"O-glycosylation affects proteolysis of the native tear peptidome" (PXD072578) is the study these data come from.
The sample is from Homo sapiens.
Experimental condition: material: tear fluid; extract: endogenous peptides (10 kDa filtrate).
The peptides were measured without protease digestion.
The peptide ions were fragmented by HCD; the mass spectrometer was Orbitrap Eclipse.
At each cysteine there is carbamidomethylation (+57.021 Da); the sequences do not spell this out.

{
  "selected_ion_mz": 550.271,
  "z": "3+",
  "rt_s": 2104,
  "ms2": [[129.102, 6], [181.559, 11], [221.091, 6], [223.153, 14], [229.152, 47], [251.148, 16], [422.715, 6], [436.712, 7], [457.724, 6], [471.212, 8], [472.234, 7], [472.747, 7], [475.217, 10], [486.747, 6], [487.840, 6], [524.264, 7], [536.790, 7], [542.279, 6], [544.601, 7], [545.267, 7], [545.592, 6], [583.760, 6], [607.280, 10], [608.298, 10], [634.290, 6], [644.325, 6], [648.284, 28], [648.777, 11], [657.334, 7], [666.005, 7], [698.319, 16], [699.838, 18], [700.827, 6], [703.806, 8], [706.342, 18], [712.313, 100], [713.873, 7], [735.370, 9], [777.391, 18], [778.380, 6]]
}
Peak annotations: 607.280 (y5), 706.342 (y6), 777.391 (y7), 457.724 (y8^2), 699.838 (y13^2), 251.148 (b2), 524.264 (b5), 735.370 (b7), 436.712 (b8^2), 472.234 (b9^2), 223.153 (a2), 544.601 (prec-NH3^3)
Proposed sequence: HLAMAPNHAVVSRMD
Conf.: 0.90
Modifications: none; Elemental formula: C69H113N23O20S2; Theoretical neutral mass: 1647.7974 Da; Matched intensity: 27%; Cleavages seen: 6 of 14; Source protein: Lactotransferrin (LTF, P02788); Location: 609-623; Taxon: Homo sapiens; Measured neutral mass: 1647.791 Da; Residues the ladder does not order: H1-L2, A3-A5, P6-N7, V11-D15